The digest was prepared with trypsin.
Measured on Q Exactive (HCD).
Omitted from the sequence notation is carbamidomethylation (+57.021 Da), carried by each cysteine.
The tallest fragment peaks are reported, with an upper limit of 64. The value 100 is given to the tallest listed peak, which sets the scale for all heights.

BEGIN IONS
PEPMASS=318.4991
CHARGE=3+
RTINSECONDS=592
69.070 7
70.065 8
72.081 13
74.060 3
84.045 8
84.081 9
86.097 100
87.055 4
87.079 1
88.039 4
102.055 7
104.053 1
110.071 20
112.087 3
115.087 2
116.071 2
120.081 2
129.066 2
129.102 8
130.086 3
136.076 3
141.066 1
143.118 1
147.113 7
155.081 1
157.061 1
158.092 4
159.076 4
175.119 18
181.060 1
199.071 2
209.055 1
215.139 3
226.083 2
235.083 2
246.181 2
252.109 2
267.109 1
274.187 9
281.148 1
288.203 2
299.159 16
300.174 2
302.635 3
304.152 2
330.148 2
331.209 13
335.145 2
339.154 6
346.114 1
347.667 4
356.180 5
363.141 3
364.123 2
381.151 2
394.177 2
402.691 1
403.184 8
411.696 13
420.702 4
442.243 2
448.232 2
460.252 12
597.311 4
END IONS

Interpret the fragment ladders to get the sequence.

Charge 3+ and m/z 318.4991 put the neutral mass of the precursor at 952.475 Da.

y-ion ladder, read starting at the C-terminus, from H2O plus a proton (19.018):
y1 175.119: +156.101 = R
y2 274.187: +99.068 = V
y3 331.209: +57.022 = G
y4 460.252: +129.043 = E
y5 597.311: +137.059 = H
Mass difference, last y ion to MH+: 356.17 = unidentified residues

The steps fix [gap 356.17]HEGVR, where a mass stands for residues that they leave open.

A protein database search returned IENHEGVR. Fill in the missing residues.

356.17: IEN, 356.170 by calculation
Its calculated mass is 952.473 Da, and the precursor gives 952.475.

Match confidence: near certain, 99%
Fragment assignments:
175.119  y1+
274.187  y2+
331.209  y3+
460.252  y4+
597.311  y5+
299.159  y5++
356.180  y6++
420.702  y7++
158.092  y1-NH3+
442.243  y4-H2O+
347.667  y6-NH3++
411.696  y7-H2O++
215.139  a2+
252.109  internal NH
267.109  internal HE
363.141  internal ENH-H2O
381.151  internal ENH
72.081  imm(V)
84.045  imm(E-H2O)
86.097  imm(L/I)
87.055  imm(N)
102.055  imm(E)
110.071  imm(H)
112.087  imm(R-NH3)